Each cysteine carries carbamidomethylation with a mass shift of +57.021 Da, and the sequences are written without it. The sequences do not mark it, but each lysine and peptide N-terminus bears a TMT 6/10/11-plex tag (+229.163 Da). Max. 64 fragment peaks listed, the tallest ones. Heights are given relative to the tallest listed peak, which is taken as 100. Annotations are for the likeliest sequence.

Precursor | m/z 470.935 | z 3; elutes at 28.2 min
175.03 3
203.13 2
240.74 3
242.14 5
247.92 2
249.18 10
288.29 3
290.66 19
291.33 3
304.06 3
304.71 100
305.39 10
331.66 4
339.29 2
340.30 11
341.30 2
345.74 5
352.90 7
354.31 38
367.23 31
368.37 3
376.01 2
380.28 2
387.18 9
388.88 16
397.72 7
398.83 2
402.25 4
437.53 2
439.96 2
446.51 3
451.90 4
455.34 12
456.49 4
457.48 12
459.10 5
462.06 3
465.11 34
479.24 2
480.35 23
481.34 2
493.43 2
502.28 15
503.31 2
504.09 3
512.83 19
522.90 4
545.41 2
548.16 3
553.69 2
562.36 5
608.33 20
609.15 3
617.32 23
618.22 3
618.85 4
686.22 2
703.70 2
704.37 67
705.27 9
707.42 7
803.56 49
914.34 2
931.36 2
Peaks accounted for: y1 +R (175.03); y2 +I (288.29); y3 +V (387.18); y4 +D (502.28); y5 +D (617.32); y6 +S (704.37); y6++ (352.90); y7 +V (803.56); y7++ (402.25); y9++ +LQ (522.90); b1 +H (367.23); b2 +L (480.35); b2++ (240.74); b3 +Q (608.33); b3++ (304.71); b4 +V (707.42); b4++ (354.31); b5++ +S (397.72); b6++ +D (455.34); b7++ +D (512.83); b8++ +V (562.36); b9++ +I (618.85); y8-H2O++ (457.48); b5-H2O++ (388.88); a1 (339.29); p-H2O+++ (465.11); b1 isotope (368.37); b2 isotope (481.34); y4 isotope (503.31); b3 isotope (609.15); y5 isotope (618.22); y6 isotope (705.27)
First choice: HLQVSDDVIR (0.99)
Formula: C58[13C]4H104N17[15N]O19 | Theoretical neutral mass: 1409.7830 Da | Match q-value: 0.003 | Organism: Mus musculus | Termini: one end was not made by the enzyme | Residues the ladder does not order: none

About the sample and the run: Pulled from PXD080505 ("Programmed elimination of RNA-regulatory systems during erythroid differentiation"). The study's record names Homo sapiens and Mus musculus. Recorded for this sample: material: sorted blood reticulocytes; method: TMT multiplexed, SPS-MS3 with FAIMS; fraction: BPRP fraction 11. Protease used: trypsin. Dissociation method: CID. Fragment m/z values are accurate only to about 0.5.